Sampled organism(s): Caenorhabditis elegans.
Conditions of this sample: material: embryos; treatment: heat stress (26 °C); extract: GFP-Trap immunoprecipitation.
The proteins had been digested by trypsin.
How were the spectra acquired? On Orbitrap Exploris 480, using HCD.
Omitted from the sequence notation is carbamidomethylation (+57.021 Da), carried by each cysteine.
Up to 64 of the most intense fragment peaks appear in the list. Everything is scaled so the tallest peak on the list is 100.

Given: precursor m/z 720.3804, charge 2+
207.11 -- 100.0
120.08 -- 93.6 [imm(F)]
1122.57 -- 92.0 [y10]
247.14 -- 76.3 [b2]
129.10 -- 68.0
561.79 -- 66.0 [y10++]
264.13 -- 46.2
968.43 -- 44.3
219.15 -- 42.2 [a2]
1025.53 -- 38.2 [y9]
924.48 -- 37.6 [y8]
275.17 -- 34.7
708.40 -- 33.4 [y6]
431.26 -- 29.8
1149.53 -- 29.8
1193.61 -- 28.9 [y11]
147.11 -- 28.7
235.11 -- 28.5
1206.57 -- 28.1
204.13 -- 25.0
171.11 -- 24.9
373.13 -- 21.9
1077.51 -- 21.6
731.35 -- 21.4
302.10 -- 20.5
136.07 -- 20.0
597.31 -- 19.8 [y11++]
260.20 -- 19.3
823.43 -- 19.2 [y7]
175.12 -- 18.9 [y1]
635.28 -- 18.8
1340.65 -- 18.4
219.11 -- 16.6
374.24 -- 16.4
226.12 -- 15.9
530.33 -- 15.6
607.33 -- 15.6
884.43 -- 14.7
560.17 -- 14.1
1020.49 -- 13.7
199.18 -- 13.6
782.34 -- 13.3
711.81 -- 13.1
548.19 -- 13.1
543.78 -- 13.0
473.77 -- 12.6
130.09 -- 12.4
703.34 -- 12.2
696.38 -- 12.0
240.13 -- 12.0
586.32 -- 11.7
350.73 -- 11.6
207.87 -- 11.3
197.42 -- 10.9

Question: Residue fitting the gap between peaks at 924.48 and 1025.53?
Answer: The gap comes to 101.05. The residue that fits is threonine (T), residue mass 101.05.

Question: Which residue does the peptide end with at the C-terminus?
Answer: Arginine, i.e. R.

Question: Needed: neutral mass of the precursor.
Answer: Evaluating 2 × (m/z − 1.00728) gives 1438.746 Da.

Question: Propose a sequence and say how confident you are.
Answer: VFAPTTDATITFR
ID confidence: 0.99

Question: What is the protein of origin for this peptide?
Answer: Phosphoethanolamine N-methyltransferase 2 (pmt-2, Q22993), residues 167 to 179.